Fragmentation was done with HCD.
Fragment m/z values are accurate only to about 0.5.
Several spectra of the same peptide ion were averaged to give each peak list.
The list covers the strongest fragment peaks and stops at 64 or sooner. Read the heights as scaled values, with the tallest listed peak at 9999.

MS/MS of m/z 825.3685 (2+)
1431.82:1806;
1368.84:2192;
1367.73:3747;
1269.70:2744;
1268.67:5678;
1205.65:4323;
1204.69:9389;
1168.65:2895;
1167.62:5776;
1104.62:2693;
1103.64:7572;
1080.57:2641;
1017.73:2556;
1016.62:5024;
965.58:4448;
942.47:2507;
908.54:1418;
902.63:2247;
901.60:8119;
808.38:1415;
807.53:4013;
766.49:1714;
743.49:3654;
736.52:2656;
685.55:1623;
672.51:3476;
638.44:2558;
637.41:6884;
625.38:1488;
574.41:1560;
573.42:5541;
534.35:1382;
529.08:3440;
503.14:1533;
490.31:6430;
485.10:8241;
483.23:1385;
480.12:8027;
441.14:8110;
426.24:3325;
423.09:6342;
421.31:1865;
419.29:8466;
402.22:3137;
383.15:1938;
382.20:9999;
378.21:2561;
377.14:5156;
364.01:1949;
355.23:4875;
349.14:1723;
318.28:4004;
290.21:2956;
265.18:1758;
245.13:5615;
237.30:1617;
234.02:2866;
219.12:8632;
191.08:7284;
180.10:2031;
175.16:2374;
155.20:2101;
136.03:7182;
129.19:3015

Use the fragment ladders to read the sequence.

The precursor at m/z 825.3685 with charge 2+ has a neutral mass of 1648.722 Da.

y fragments, read from the C-terminus, starting with one water and one proton (19.018):
y1 175.16: +156.14 = R
y3 419.29: +244.13 = a mass that would fit D + E, or F + P, or L/I + M, or M(+15.99) + P
y4 490.31: +71.02 = A
y5 637.41: +147.10 = F
y6 736.52: +99.11 = V
y7 807.53: +71.01 = A
y8 908.54: +101.01 = T
y9 965.58: +57.04 = G
y10 1080.57: +114.99 = D
y11 1167.62: +87.05 = S
y12 1268.67: +101.05 = T
y13 1431.82: +163.15 = Y
Delta mass, final y ion to intact peptide (MH+): 217.91 = a mass that would fit A + F, or A + M(+15.99), or C + D, or M + S

The b series is read from the N-terminus and starts from a proton (1.007):
b2 219.12: +218.11 = a mass that would fit A + F, or A + M(+15.99), or C + D, or M + S
b3 382.20: +163.08 = Y
b4 483.23: +101.03 = T

Reading, N- to C-terminus: [gap 218.11]YTSDGTAVFA[gap 244.13]R (unresolved stretches are given as masses).

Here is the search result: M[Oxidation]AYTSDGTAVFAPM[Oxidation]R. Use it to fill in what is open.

M[Oxidation]A weighs 218.073, for the gap of 218.11.
PM[Oxidation] weighs 244.088, for the gap of 244.13.
Whole peptide: calculated 1648.723 Da, measured 1648.722.

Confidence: confident
Peak labels:
b3: 382.20
b2: 219.12
y3: 419.29
a2: 191.08
immonium Y: 136.03
y5: 637.41
y4: 490.31
y11: 1167.62
y12: 1268.67
y9: 965.58
y7: 807.53
y11 iso1: 1168.65
y12 iso1: 1269.70
y6: 736.52
y10: 1080.57
y5 iso1: 638.44
y1: 175.16
b3 iso1: 383.15
y13: 1431.82
y8: 908.54
y7 iso1: 808.38
b4: 483.23